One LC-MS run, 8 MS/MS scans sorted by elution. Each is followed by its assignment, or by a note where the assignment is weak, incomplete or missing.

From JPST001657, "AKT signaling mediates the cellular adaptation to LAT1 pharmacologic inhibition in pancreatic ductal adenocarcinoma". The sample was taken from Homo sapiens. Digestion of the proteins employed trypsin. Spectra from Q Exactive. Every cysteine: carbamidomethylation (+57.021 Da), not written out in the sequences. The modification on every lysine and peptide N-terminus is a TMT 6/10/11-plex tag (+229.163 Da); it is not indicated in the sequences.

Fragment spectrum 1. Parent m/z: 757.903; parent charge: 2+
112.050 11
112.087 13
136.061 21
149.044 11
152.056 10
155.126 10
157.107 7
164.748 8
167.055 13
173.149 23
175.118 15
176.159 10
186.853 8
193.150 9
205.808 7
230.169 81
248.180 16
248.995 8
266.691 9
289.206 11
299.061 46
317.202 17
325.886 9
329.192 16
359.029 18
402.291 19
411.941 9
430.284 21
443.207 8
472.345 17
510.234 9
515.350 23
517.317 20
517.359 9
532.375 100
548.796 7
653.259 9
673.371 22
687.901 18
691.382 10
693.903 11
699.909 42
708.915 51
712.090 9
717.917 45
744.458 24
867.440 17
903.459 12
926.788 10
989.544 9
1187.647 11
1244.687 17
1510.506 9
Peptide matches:
1) SLSSS[Phospho]PDKR (probable, 85%)
2) SLSS[Phospho]SPDKR (unlikely, 15%)
Elemental formula: C55[13C]8H110N15[15N]2O23P; Residues whose order the peaks leave open: S4-S5, P6-D7
Fragment ions, taking the likeliest candidate:
532.38,y2
230.17,cleaved tag
708.92,precursor-H3PO4++
744.46,y4
515.35,y2-NH3
673.37,b5-H3PO4
430.28,b2
517.32,b3
402.29,a2
317.20,b1
175.12,y1
112.09,Imm-R-NH3
289.21,a1
157.11,y1-H2O

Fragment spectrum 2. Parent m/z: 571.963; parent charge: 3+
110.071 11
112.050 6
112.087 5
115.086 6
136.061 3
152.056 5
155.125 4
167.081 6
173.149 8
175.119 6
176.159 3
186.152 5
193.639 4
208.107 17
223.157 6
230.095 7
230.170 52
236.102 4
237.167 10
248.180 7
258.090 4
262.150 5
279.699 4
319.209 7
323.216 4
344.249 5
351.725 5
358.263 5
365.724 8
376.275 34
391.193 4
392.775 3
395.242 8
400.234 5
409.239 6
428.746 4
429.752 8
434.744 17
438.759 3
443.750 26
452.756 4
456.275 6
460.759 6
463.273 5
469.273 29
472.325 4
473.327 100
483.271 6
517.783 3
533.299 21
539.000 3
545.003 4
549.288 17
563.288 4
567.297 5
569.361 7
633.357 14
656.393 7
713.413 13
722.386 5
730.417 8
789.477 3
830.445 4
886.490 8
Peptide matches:
1) RSLSGSS[Phospho]PCPK (likely, 75%)
2) RSLSGS[Phospho]SPCPK (unlikely, 25%)
Fragment ions, taking the likeliest candidate:
473.33,y2
230.17,cleaved tag
376.28,y1
443.75,b7-H3PO4++
633.36,y3
713.41,b5-NH3
237.17,y2++
886.49,b7-H3PO4
365.72,b5++
656.39,b4-NH3
569.36,b3-NH3
230.10,PC-CO internal
409.24,b6++
456.28,b2-NH3
112.09,Imm-R-NH3
400.23,b6-H2O++
358.26,y1-H2O
193.64,b1++
258.09,PC internal

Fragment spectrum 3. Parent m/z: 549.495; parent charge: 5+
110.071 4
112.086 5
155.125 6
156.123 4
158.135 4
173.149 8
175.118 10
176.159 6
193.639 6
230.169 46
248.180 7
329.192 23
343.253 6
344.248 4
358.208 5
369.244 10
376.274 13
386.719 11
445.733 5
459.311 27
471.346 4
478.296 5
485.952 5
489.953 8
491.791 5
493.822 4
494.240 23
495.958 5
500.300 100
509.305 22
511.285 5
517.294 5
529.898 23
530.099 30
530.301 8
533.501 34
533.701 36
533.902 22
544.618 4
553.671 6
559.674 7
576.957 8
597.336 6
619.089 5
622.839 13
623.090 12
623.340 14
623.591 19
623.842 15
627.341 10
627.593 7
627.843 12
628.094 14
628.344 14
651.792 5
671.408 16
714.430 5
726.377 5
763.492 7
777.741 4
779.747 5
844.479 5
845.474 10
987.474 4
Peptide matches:
1) RPMEEDGEEKS[Phospho]PSKK (probable, 85%)
Elemental formula: C103[13C]16H200N25[15N]4O39PS; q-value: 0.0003; Residues whose order the peaks leave open: P2-D6, G7-E9, K10-S11, P12-K14
Fragment ions:
230.17,cleaved tag
530.10,precursor-H3PO4^5 isotope
459.31,y4++
529.90,precursor-H3PO4^5
494.24,b6++
376.27,y1
530.30,precursor-H3PO4^5 2nd isotope
597.34,b3-NH3
193.64,b1++
112.09,Imm-R-NH3
651.79,b9++
726.38,b4-NH3
987.47,b6
493.82,y5-H3PO4++

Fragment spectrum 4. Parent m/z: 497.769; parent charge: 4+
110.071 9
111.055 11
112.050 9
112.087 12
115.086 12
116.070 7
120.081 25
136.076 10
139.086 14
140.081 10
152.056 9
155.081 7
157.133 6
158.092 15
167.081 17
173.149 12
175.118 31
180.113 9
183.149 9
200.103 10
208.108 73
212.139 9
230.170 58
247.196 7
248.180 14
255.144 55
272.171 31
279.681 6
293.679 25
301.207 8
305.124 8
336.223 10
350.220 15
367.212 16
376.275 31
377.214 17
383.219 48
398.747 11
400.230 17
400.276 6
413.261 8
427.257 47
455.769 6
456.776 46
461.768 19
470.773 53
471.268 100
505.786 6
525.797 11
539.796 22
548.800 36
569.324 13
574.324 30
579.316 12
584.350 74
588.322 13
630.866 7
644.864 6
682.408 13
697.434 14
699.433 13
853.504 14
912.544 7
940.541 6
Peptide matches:
1) RAELPGSSS[Phospho]PLLAQPR (likely, 80%)
2) RAELPGSS[Phospho]SPLLAQPR (unlikely, 15%)
Fragment ions, taking the likeliest candidate:
471.27,y4
584.35,y5
230.17,cleaved tag
255.14,y2-NH3
470.77,b7++
427.26,b6++
548.80,b9-H3PO4++
272.17,y2
175.12,y1
293.68,b3++
461.77,b7-H2O++
400.23,y3
350.22,b4++
158.09,y1-NH3
697.43,y6
853.50,b6
699.43,b4
569.32,b3-NH3
682.41,b4-NH3
112.09,Imm-R-NH3
398.75,b5++
200.10,AQ internal
912.54,a7
155.08,PG internal
940.54,b7

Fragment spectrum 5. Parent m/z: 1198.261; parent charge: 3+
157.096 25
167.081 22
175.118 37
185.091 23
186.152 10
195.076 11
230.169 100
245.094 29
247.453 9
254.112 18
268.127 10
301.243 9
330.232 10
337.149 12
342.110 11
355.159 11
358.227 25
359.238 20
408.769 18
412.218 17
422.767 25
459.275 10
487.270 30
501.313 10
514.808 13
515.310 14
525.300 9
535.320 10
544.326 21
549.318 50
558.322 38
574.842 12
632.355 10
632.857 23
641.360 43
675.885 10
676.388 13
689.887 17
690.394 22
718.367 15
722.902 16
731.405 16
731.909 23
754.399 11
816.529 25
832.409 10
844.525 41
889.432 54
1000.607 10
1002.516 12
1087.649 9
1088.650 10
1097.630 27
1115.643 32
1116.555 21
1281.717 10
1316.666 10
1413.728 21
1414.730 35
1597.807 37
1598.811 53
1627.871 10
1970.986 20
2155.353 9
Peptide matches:
1) QEKPSSPS[Phospho]PM[Oxidation]PSSTPSPSLNLGNTEEAIR (probable, 90%)
Elemental formula: C143[13C]8H249N38[15N]2O56PS; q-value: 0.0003; Residues whose order the peaks leave open: P4-S5, P7-T14, P15-S16, S18-L19, T24-E26, A27-I28
Fragment ions:
230.17,cleaved tag
889.43,y8
1598.81,y15 isotope
549.32,b6-H2O++
641.36,b8-H3PO4++
844.53,b3
558.32,b6++
175.12,y1
1597.81,y15
1414.73,y13 isotope
1115.64,b6
487.27,b2
245.09,PM[Oxidation] internal
1097.63,b6-H2O
816.53,a3
157.10,PS-CO internal
422.77,b3++
358.23,b1
185.09,PS internal
167.08,PS-H2O internal
690.39,b9-H3PO4++ isotope
1413.73,y13
1116.56,y10
359.24,y3
412.22,PSLN internal
689.89,b9-H3PO4++
718.37,y6
515.31,b5++ isotope
514.81,b5++
1002.52,y9
330.23,a1
1281.72,b8-H3PO4
459.28,a2
832.41,y7
1316.67,y12
1088.65,a6 isotope
525.30,PSLNL internal
1087.65,a6

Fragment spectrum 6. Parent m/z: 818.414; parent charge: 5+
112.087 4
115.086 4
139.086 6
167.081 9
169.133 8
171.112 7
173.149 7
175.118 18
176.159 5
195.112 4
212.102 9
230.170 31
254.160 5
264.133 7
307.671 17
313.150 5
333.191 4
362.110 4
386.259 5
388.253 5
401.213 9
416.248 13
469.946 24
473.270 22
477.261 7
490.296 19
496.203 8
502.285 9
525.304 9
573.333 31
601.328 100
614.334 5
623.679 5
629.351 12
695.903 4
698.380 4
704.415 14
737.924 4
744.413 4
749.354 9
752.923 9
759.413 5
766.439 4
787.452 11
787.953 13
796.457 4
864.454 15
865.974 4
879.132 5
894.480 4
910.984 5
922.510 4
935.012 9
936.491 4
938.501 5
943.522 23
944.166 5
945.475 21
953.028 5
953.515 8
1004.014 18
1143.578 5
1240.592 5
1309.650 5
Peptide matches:
1) WGQPPS[Phospho]PTPVPRPPDADPNTPS[Phospho]PKPLEGRPER (possible, 45%)
2) WGQPPS[Phospho]PTPVPRPPDADPNT[Phospho]PSPKPLEGRPER (unlikely, 30%)
3) WGQPPSPT[Phospho]PVPRPPDADPNTPS[Phospho]PKPLEGRPER (unlikely, 10%)
4) WGQPPSPT[Phospho]PVPRPPDADPNT[Phospho]PSPKPLEGRPER (unlikely, 5%)
Fragment ions, taking the likeliest candidate:
601.33,b3
230.17,cleaved tag
573.33,a3
469.95,y10+++
943.52,y15-H3PO4++
473.27,b2
175.12,y1
1004.01,b17-H3PO4++
307.67,y5++
864.45,b6-H3PO4
704.42,y10++
787.95,y12-H3PO4++ isotope
416.25,b1
787.45,y12-H3PO4++
401.21,y3
212.10,PN internal
496.20,PPDAD internal
953.52,y8
477.26,y8++
614.33,y5
388.25,a1
313.15,PNT internal
254.16,PR internal
1309.65,y21-NH3++
910.98,b15-H3PO4++
695.90,y10-NH3++
698.38,b4
936.49,y8-NH3
362.11,PPS[Phospho] internal
195.11,PP internal
112.09,Imm-R-NH3

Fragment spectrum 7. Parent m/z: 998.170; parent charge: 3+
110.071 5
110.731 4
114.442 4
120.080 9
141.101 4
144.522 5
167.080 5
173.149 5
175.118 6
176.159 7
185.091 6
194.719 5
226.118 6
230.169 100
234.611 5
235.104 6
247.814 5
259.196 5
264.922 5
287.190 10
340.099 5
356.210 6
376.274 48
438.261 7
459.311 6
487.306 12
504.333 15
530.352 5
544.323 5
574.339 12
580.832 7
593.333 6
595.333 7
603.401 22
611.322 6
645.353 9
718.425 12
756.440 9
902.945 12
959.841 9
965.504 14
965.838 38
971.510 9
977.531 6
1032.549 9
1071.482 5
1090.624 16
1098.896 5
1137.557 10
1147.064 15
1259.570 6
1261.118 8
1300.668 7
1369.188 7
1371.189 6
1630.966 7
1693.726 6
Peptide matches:
1) GSLSLS[Phospho]FEREPSTSDLGTTDVQK (probable, 85%)
Elemental formula: C119[13C]8H209N30[15N]2O48P; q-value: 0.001; Residues whose order the peaks leave open: S2-L3, L5-D15, L16-T19
Fragment ions:
230.17,cleaved tag
376.27,y1
965.84,precursor-H3PO4+++ isotope
603.40,y3
1090.62,y8
504.33,y2
965.50,precursor-H3PO4+++
718.43,y4
574.34,b4
902.95,b15-H3PO4++
487.31,b3
287.19,b1
120.08,Imm-F
1032.55,b8-H3PO4
756.44,b6-H3PO4
356.21,b2-H2O
459.31,a3
259.20,a1

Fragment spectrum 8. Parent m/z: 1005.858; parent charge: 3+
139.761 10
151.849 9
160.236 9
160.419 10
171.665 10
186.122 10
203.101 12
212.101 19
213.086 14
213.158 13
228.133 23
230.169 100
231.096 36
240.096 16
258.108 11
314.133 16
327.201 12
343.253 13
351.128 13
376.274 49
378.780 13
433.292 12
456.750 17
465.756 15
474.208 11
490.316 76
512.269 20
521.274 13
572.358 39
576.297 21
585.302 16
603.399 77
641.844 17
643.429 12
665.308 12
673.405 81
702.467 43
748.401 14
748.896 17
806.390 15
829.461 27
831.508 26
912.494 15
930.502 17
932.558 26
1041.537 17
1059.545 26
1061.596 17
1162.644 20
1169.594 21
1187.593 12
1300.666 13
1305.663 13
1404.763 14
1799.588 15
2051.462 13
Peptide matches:
1) LTQTSS[Phospho]TEQLNVLETETEVLNK (possible, 45%)
2) LTQTS[Phospho]STEQLNVLETETEVLNK (unlikely, 30%)
3) LTQTSST[Phospho]EQLNVLETETEVLNK (unlikely, 20%)
Fragment ions, taking the likeliest candidate:
230.17,cleaved tag
673.41,b4
603.40,y3
490.32,y2
376.27,y1
702.47,y4
572.36,b3
231.10,TE internal
829.46,b6-H3PO4
932.56,y6
831.51,y5
1059.55,b8-H3PO4
228.13,LN internal
1162.64,y8
930.50,b7-H3PO4
1061.60,y7
240.10,EQ-H2O internal
213.09,TE-H2O internal
1404.76,y10
213.16,VL internal
343.25,b1
327.20,LNV internal
203.10,TE-CO internal
258.11,EQ internal